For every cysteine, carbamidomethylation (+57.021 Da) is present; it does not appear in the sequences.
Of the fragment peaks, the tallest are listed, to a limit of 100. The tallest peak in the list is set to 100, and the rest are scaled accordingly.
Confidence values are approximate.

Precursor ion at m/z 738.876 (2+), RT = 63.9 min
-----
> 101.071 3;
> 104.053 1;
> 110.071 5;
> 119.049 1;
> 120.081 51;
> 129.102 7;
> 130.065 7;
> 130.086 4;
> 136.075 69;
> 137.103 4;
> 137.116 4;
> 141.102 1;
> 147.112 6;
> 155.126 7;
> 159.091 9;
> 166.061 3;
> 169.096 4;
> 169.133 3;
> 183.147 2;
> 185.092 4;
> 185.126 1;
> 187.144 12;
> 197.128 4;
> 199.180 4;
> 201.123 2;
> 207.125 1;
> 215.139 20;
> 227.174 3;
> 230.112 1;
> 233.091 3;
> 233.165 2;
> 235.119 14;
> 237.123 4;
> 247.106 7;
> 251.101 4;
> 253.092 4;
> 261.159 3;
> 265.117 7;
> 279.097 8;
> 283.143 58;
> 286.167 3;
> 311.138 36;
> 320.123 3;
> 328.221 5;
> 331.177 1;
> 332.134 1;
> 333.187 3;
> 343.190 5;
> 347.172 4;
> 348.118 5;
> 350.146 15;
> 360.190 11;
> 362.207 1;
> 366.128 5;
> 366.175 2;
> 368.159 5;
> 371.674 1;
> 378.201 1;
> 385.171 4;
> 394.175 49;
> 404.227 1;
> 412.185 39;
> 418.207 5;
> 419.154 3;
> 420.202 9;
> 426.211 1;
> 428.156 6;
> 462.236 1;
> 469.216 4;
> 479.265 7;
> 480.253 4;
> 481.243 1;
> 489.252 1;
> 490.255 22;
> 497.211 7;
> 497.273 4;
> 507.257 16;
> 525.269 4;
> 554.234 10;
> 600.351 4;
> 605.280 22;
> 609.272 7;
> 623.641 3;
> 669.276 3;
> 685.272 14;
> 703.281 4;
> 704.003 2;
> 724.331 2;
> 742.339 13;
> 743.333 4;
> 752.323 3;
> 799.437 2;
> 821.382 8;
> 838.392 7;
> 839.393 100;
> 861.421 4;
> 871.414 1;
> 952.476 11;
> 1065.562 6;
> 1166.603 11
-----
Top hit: FYTLIPHDFGMK(+8)
How sure: very strong
Modified residues: a heavy SILAC label on K12 | Molecular formula: C65[13C]6H101N13[15N]2O17S | Monoisotopic mass: 1475.7363 Da | Share of listed intensity explained: 78% | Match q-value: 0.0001 | From protein: Poly [ADP-ribose] polymerase 1 (PARP1, P09874) | Organism: Homo sapiens | Neutral mass: 1475.737 Da | Stretches of unproven order: F1-Y2
Peak assignments:
| m/z | ion |
|---|---|
| 155.126 | y1 |
| 286.167 | y2 |
| 343.190 | y3 |
| 490.255 | y4 |
| 605.280 | y5 |
| 742.339 | y6 |
| 371.674 | y6++ |
| 839.393 | y7 |
| 420.202 | y7++ |
| 952.476 | y8 |
| 1065.562 | y9 |
| 1166.603 | y10 |
| 311.138 | b2 |
| 412.185 | b3 |
| 525.269 | b4 |
| 137.116 | y1-H2O |
| 724.331 | y6-H2O |
| 821.382 | y7-H2O |
| 394.175 | b3-H2O |
| 507.257 | b4-H2O |
| 283.143 | a2 |
| 497.273 | a4 |
| 187.144 | int. TL-CO |
| 197.128 | int. TL-H2O |
| 199.180 | int. LI-CO |
| 207.125 | int. PH-CO |
| 215.139 | int. TL |
| 227.174 | int. LI |
| 235.119 | int. PH |
| 237.123 | int. YT-CO |
| 247.106 | int. YT-H2O |
| 253.092 | int. HD |
| 265.117 | int. YT |
| 320.123 | int. DFG |
| 328.221 | int. TLI |
| 350.146 | int. PHD |
| 360.190 | int. YTL-H2O |
| 378.201 | int. YTL |
| 497.211 | int. PHDF |
| 554.234 | int. PHDFG |
| 685.272 | int. PHDFGM |
| 104.053 | M immonium |
| 110.071 | H immonium |
| 120.081 | F immonium |
| 136.075 | Y immonium |

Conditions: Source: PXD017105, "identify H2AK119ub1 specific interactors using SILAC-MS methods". The sample was prepared from Homo sapiens. Sample details: strain: HEK293T; material: nuclear extract pull-down; extract: mononucleosome pull-down, in-gel digest; bait: H2AK119ub1 mononucleosome and unmodified H2A mononucleosome mixed. Digestion: trypsin. Acquired on Q Exactive with HCD.